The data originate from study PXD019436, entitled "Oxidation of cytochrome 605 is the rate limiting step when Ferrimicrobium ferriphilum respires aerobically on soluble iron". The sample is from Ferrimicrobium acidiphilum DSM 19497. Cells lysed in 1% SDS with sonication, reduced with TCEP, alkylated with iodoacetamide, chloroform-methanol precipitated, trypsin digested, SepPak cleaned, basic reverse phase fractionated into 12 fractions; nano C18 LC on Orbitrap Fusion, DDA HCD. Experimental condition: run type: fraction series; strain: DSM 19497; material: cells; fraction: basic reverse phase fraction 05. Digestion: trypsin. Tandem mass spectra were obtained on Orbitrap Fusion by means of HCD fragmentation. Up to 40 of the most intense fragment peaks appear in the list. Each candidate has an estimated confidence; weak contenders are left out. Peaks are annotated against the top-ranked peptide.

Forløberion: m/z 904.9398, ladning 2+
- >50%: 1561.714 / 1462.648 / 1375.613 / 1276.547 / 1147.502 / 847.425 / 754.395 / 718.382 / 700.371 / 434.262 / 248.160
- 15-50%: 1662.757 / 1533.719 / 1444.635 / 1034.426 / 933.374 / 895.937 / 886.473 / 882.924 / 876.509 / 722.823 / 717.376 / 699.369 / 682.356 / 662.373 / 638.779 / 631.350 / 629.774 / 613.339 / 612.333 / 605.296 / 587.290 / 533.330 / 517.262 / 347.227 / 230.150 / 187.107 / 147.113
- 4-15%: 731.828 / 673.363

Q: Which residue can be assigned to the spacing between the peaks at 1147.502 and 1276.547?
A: The gap comes to 129.045. The residue that fits is glutamate (E), residue mass 129.043.

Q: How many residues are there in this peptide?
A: It has 16 residues.

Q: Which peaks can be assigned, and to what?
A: y1 (147.113), y2 (248.160), y3 (347.227), y4 (434.262), y5 (533.330), y6 (662.373), y8 (876.509), y13^2 (754.395), y15^2 (847.425), b8 (933.374), b9 (1034.426), b10 (1147.502), b11 (1276.547), b11^2 (638.779), b12 (1375.613), b13 (1462.648), b13^2 (731.828), b14 (1561.714), b15 (1662.757), y2-H2O (230.150), b11-H2O^2 (629.774), b13-H2O (1444.635), b13-H2O^2 (722.823), a14 (1533.719), parent-H2O^2 (895.937), internal VS (187.107)

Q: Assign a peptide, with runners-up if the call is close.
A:
#1 DADC[Carbamidomethyl]TRVDTIEVSVTK (firm, 99%)

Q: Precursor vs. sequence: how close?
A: The theoretical m/z is 904.9384, which gives an error of +1.6 ppm.